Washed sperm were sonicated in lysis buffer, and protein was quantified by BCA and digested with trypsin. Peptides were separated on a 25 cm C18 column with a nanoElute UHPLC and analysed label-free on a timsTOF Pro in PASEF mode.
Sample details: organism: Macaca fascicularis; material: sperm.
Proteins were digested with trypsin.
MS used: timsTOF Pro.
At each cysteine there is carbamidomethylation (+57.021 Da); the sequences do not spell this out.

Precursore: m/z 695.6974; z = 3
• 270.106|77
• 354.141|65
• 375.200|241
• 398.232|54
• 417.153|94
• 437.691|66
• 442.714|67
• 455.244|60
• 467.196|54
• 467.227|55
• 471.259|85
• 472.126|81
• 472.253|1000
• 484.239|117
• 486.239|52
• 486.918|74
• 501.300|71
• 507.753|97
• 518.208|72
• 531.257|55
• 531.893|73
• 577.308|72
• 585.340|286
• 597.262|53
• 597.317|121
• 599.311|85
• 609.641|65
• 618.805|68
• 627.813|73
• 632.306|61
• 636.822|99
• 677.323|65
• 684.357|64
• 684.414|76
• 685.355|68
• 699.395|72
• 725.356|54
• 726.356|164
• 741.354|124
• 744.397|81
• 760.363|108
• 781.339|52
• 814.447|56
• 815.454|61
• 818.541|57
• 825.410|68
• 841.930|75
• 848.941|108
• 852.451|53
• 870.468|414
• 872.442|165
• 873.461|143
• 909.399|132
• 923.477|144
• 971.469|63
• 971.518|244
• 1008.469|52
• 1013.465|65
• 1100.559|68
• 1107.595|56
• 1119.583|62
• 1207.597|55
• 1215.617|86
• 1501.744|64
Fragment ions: y3 375.200, y4 472.253, y5 585.340, y6 684.414, y8 870.468, y9 971.518, y10 1100.559, y16 2+ 848.941, b9 872.442, b12 1215.617, y8-H2O 852.451, b8-H2O 741.354, int. PGD 270.106, int. PGDTI 484.239, int. PGDTIL 597.317
First choice: AGIFPGDTILETGEVIPPMK (strong, 90%)
Chemical formula: C95H153N21O29S; Calculated monoisotopic mass: 2084.0864 Da; Error: -7.7 ppm; Backbone bonds with an ion: 9 of 19; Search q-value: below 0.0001; Observed mass: 2084.070 Da; Residues the ladder does not order: A1-F4, P5-I9, G13-E14, P18-K20